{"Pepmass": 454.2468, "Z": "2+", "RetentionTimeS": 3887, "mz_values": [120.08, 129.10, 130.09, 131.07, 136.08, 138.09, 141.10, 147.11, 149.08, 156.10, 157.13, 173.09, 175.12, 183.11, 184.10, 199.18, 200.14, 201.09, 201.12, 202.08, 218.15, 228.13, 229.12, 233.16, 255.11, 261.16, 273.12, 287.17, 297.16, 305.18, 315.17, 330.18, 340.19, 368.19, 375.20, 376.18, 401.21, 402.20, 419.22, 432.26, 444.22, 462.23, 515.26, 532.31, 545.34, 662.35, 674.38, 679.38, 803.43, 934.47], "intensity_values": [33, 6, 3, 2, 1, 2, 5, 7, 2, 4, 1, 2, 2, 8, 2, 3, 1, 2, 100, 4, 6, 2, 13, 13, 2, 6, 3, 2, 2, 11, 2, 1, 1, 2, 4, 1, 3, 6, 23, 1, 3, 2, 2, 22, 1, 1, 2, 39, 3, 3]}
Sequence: DLFINSAK, 99%
Elemental formula: C41H66N10O13 | Precursor mass error: -2.2 ppm | Matched intensity: 86% | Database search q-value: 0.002 | Measured neutral mass: 906.479 Da
Peak identities: {"120.08": "immonium F", "129.10": "y1-H2O", "130.09": "y1-NH3", "147.11": "y1", "200.14": "y2-H2O", "201.12": "a2", "202.08": "NS internal", "218.15": "y2", "228.13": "IN internal", "229.12": "b2", "233.16": "LF-CO internal", "255.11": "NSA-H2O internal", "261.16": "LF internal", "273.12": "NSA internal", "287.17": "y3-H2O", "297.16": "INS-H2O internal", "305.18": "y3", "315.17": "INS internal", "340.19": "y6++", "375.20": "FIN internal", "376.18": "b3", "401.21": "y4-H2O", "402.20": "y4-NH3", "419.22": "y4", "462.23": "FINS internal", "532.31": "y5", "662.35": "y6-NH3", "679.38": "y6"}
Likely also present: LLAEMEELKER/3 at m/z 454.24, with y1 175.12, y3 432.26, y4 545.34, y5 674.38, y6 803.43, y7 934.47

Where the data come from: The origin of the sample is Marchantia polymorpha. The digesting enzyme was trypsin. Recorded with HCD fragmentation (instrument: Orbitrap Exploris 480).